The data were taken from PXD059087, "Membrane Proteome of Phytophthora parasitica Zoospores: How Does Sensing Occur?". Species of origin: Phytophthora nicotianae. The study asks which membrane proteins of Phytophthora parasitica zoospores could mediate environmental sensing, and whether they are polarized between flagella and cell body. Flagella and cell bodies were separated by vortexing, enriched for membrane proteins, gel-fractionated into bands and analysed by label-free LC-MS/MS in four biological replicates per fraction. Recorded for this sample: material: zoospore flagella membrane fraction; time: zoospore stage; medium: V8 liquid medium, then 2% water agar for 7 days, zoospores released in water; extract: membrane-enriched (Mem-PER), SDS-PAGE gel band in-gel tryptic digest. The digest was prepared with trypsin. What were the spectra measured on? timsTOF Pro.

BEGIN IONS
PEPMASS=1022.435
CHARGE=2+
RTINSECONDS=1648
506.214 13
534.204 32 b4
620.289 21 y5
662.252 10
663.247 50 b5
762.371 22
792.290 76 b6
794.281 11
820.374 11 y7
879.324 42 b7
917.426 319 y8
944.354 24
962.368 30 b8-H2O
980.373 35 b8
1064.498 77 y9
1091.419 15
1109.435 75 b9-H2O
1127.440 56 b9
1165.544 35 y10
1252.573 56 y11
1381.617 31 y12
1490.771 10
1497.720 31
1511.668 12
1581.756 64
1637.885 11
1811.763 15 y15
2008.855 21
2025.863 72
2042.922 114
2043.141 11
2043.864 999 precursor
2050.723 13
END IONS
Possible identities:
- MTDWEESTFPAEDQETK (prob. 99%)
Modifications: none
Monoisotopic mass: 2042.8415 Da
Share of listed intensity explained: 81%
Bond coverage: 9 of 16
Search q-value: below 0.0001
Measured neutral mass: 2042.855 Da